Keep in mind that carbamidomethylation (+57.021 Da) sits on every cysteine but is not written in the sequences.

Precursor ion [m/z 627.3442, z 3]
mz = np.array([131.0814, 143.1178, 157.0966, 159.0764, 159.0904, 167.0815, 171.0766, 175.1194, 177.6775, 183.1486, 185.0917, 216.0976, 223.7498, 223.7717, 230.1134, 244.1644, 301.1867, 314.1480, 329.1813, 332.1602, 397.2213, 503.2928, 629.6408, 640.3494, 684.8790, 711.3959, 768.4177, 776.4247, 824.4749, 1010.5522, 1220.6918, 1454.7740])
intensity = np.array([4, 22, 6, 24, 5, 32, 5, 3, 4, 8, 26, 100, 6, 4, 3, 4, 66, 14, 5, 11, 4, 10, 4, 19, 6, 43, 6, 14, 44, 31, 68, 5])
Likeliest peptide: TGGIPSFPLWLAHTQVR - 0.99
Modifications: none; Theoretical neutral mass: 1879.0105 Da; Bonds covered: 11 of 16; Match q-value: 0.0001
Explained peaks: b3 (216.0976), y10 (1220.6918), a4 (301.1867), y7 (824.4749), y6 (711.3959), int. PS-H2O (167.0815), y8 (1010.5522), int. PS (185.0917), b2 (159.0764), y5 (640.3494), y13^2 (776.4247), int. PSF-H2O (314.1480), int. PSF (332.1602), y4 (503.2928), int. PS-CO (157.0966), y12 (1454.7740), b4 (329.1813), immonium W (159.0904), int. PLW (397.2213), a2 (131.0814), y1 (175.1194), int. TQ (230.1134)

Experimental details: The biological source of the sample is Nitrososphaera viennensis EN76. enzyme=trypsin. Measured on Q Exactive Plus. The software merged each recognised isotope cluster into one peak at charge 1.